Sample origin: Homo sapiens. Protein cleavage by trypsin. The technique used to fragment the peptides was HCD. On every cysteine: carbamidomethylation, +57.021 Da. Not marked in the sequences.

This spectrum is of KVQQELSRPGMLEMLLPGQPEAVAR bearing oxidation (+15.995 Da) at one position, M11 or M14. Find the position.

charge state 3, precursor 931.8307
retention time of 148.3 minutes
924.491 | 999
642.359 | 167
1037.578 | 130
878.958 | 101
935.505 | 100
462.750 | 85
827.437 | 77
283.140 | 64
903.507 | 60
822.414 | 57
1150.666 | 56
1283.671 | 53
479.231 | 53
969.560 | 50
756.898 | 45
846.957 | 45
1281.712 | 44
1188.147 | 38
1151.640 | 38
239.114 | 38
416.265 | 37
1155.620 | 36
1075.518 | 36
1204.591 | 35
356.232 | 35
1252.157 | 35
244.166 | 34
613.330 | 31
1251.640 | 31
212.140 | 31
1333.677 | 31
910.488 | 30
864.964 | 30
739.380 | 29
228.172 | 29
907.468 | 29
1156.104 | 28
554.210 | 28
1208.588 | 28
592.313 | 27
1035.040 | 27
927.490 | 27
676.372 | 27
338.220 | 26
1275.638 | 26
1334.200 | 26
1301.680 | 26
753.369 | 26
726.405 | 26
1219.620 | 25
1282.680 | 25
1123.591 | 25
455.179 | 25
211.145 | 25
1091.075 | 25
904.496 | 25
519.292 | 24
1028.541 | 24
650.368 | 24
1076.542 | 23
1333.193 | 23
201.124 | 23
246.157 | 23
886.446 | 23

The site is M11, that is, KVQQELSRPGM[+15.9949]LEMLLPGQPEAVAR. A fit to b13²⁺ at 756.898 and y12 at 1281.712 is obtained with M11 and not with M14.

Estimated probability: 0.99
Interpreted peaks:
* 201.124 = internal-LS
* 211.145 = b2-NH3
* 228.172 = b2
* 246.157 = y2
* 283.140 = internal-PGQ
* 338.220 = b3-H2O
* 356.232 = b3
* 416.265 = y4
* 462.750 = y9²⁺
* 519.292 = y10²⁺
* 613.330 = b5
* 642.359 = y6
* 726.405 = b6
* 756.898 = b13²⁺
* 822.414 = b14²⁺
* 827.437 = y8
* 878.958 = b15²⁺
* 907.468 = y9-NH3
* 924.491 = y9
* 935.505 = b16²⁺
* 969.560 = b8
* 1037.578 = y10
* 1091.075 = y20²⁺
* 1150.666 = y11
* 1155.620 = y21²⁺
* 1219.620 = y22²⁺
* 1281.712 = y12
* 1283.671 = y23²⁺
* 1301.680 = b24-NH3²⁺
* 1333.193 = y24²⁺